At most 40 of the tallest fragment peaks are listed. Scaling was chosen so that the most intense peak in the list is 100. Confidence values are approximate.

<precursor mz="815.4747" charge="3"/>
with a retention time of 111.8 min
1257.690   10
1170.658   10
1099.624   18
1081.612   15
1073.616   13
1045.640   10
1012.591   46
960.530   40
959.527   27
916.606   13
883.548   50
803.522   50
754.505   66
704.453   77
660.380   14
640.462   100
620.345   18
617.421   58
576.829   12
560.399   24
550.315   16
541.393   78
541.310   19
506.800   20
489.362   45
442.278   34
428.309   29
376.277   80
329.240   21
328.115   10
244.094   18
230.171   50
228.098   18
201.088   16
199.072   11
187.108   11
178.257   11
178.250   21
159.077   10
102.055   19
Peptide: (tmt)-VVLVNEESASAAEIVSGAIK(tmt) (confident)
Elemental formula: C102[13C]8H188N24[15N]2O35; Mass error: +3.4 ppm; Explained intensity: 76%; Bond coverage: 18 of 19
Peak labels:
immonium E	102.055
int. SA	159.077
int. VS	187.108
int. AE	201.088
cleaved tag	230.171
int. NE	244.094
b1	329.240
y1	376.277
b2	428.309
y2	489.362
b3	541.393
y3	560.399
y4	617.421
b4	640.462
y5	704.453
b5	754.505
y6	803.522
b6	883.548
y7	916.606
b7	1012.591
y8	1045.640
b8-18	1081.612
b8	1099.624
b9	1170.658
b10	1257.690

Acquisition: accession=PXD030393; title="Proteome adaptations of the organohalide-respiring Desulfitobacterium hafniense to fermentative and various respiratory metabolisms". The sample under study is from Desulfitobacterium hafniense DCB-2. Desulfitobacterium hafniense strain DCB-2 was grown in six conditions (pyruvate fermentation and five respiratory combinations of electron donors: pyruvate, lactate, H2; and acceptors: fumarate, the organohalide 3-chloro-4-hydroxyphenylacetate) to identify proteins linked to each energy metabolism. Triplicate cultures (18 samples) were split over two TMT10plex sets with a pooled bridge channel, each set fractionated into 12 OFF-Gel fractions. Proteins were proteolysed with trypsin. Instrument = Orbitrap Fusion Lumos; fragmentation = HCD.